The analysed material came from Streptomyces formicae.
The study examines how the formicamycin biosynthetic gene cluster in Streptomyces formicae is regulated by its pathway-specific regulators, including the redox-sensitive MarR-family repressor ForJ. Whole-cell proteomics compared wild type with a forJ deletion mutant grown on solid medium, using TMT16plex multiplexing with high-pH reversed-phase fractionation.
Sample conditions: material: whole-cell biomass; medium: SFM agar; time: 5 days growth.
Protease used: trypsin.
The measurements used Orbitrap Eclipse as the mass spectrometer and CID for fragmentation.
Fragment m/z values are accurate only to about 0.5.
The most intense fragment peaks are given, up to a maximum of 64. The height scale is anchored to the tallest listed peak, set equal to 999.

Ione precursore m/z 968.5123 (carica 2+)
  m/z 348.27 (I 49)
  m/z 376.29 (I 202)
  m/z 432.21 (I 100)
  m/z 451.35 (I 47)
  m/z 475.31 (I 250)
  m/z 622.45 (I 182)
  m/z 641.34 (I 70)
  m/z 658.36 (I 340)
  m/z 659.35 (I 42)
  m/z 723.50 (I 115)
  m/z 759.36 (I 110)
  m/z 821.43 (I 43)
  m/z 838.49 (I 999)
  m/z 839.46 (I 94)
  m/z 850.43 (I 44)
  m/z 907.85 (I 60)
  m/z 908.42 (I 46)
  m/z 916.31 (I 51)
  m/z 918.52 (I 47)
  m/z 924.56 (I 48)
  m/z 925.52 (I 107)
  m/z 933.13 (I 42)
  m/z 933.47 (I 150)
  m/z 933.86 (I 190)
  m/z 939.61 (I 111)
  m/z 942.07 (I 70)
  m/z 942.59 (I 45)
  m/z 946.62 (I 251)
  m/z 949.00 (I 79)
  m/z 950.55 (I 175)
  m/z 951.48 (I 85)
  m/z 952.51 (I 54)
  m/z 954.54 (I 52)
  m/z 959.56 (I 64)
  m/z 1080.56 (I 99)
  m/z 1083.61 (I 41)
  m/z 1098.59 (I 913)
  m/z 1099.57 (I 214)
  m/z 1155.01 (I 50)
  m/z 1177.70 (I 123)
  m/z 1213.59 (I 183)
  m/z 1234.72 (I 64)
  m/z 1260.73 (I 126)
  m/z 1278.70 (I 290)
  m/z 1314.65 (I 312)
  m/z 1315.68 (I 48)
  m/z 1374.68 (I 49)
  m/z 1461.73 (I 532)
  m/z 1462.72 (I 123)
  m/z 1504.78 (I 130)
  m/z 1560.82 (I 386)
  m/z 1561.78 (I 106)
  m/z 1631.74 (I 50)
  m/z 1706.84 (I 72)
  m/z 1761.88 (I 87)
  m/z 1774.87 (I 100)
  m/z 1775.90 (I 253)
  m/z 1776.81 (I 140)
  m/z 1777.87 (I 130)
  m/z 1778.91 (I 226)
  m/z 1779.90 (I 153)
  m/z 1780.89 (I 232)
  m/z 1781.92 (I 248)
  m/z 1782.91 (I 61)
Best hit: (+304.21)-AVFTDEPLTPEWAR (0.99)
Theoretical neutral mass: 1935.0063 Da
Error: +2.0 ppm
Backbone bonds with an ion: 9 of 13
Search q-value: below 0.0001
Taxon: Streptomyces formicae
Precursor neutral mass: 1935.010 Da
Annotated peaks: 838.49: b5, 1098.59: y9, 1461.73: y12, 1560.82: y13, 658.36: y5, 1314.65: y11, 1278.70: b9, 475.31: b2, 1099.57: y9 iso1, 376.29: b1, 1213.59: y10, 622.45: b3, 950.55: b6-NH3, 1504.78: b11, 1260.73: b9-H2O, 1177.70: b8, 1462.72: y12 iso1, 723.50: b4, 939.61: a6, 759.36: y6, 1561.78: y13 iso1, 432.21: y3, 1080.56: y9-H2O, 839.46: b5 iso1, 1761.88: b13, 951.48: b6-NH3 iso1, 641.34: y5-NH3, 959.56: precursor-H2O^2+, 348.27: a1, 1315.68: y11 iso1, 821.43: b5-NH3, 659.35: y5 iso1